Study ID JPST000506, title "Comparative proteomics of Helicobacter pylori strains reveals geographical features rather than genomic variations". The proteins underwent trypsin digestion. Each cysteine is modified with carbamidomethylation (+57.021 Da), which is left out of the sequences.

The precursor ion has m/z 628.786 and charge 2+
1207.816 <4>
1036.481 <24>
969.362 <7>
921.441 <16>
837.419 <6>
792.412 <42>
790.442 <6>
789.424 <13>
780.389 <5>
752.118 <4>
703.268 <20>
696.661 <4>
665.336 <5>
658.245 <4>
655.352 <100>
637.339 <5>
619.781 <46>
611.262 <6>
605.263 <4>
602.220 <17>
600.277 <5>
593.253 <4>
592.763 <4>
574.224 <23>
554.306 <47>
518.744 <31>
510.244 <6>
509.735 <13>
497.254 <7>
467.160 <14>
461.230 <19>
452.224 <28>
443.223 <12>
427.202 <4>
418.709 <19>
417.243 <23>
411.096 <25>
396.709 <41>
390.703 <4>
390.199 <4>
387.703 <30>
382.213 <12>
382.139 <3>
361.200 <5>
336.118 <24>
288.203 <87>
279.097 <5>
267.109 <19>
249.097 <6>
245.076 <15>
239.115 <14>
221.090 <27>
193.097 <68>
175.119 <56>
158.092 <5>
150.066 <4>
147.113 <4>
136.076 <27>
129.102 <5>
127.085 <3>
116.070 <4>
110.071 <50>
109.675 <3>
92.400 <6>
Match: GYDEHTHELR - firm
Mods: none
Theoretical neutral mass: 1255.5582 Da
Backbone bonds with an ion: 9 of 9
Observed mass: 1255.557 Da
Stretches of unproven order: none
Peak assignments: 110.071 -> Imm-H, 136.076 -> Imm-Y, 158.092 -> y1-NH3, 175.119 -> y1, 193.097 -> a2, 221.090 -> b2, 239.115 -> HT internal, 245.076 -> DE internal, 249.097 -> EH-H2O internal, 267.109 -> EH internal, 279.097 -> YD internal, 288.203 -> y2, 336.118 -> b3, 387.703 -> y6-H2O^2, 396.709 -> y6^2, 417.243 -> y3, 452.224 -> y7-H2O^2, 461.230 -> y7^2, 509.735 -> y8-H2O^2, 518.744 -> y8^2, 554.306 -> y4, 574.224 -> a5, 600.277 -> y9^2, 602.220 -> b5, 619.781 -> precursor-H2O^2, 637.339 -> y5-H2O, 655.352 -> y5, 703.268 -> b6, 792.412 -> y6, 969.362 -> b8, 1036.481 -> y8